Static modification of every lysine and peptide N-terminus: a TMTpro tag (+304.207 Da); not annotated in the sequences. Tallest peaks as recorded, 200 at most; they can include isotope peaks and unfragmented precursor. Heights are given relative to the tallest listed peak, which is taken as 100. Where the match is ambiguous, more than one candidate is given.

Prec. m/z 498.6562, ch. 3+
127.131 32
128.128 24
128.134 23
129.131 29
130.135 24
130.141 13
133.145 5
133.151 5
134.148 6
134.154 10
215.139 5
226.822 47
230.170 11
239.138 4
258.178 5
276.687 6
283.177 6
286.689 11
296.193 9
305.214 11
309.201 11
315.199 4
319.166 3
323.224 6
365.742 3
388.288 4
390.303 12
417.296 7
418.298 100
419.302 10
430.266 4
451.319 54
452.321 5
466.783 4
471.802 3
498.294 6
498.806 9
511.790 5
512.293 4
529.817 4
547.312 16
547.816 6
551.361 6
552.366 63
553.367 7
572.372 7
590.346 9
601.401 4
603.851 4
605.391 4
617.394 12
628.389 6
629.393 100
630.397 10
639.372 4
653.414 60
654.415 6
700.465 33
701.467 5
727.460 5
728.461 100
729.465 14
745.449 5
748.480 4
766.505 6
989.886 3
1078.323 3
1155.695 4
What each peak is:
reporter ion 127.13
reporter ion 128.13
reporter ion 128.13
reporter ion 129.13
reporter ion 130.14
reporter ion 130.14
reporter ion 133.15
reporter ion 133.15
reporter ion 134.15
reporter ion 134.15
int. IT 215.14
y2 2+ 276.69
tag ion 305.21
a1 390.30
b1 418.30
b1 isotope 419.30
y1 451.32
y1 isotope 452.32
y2 552.37
y2 isotope 553.37
b3 572.37
a4 601.40
b4 629.39
b4 isotope 630.40
y3 653.41
y3 isotope 654.42
a5 700.47
a5 isotope 701.47
b5 728.46
b5 isotope 729.47
y4 766.51
Call: LPGGVITTK (0.99)
Modifications: only the fixed ones
Backbone bonds with an ion: 7 of 8
Residues whose order the peaks leave open: P2-G3

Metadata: The proteins had been digested by trypsin. Acquired on Orbitrap Fusion Lumos.